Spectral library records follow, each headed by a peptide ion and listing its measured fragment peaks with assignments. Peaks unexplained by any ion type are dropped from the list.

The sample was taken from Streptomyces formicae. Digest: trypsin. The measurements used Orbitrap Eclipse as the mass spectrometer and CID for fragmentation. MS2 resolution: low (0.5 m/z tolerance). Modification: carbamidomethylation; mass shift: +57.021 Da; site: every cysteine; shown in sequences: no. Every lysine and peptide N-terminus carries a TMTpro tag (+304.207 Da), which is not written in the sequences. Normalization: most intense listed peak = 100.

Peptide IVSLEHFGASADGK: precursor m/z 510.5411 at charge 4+
254.63 34 [y2++]
312.23 42 [y3++]
418.29 7 [b1]
451.34 43 [y1]
452.26 9 [y1 M+1]
594.42 10 [b8++]
604.39 10 [b3]
605.32 68 [y3-H2O]
623.35 14 [y3]
629.85 46 [b9++]
664.36 42 [b10-H2O++]
673.36 100 [b10++]
708.88 78 [b11++]
766.43 42 [b12++]
794.99 26 [b13++]
846.54 6 [b5]
Posterior probability: 99%

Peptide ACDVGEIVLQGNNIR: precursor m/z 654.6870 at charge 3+
288.19 16 [y2]
402.20 8 [y3]
468.71 10 [b6++]
516.29 14 [y4]
525.26 55 [b7++]
573.32 68 [y5]
574.21 27 [y5 M+1]
575.28 100 [b8++]
631.35 38 [b9++]
684.40 7 [y6-NH3]
701.38 41 [y6]
702.38 19 [y6 M+1]
724.35 26 [b11++]
750.39 11 [b4]
797.52 6 [y7-NH3]
814.47 28 [y7]
815.49 18 [y7 M+1]
838.35 34 [b13++]
894.44 11 [b14++]
913.50 13 [y8]
936.49 23 [b6]
937.46 16 [b6 M+1]
1049.60 13 [b7]
1050.56 10 [b7 M+1]
1148.57 12 [b8]
Posterior probability: 99%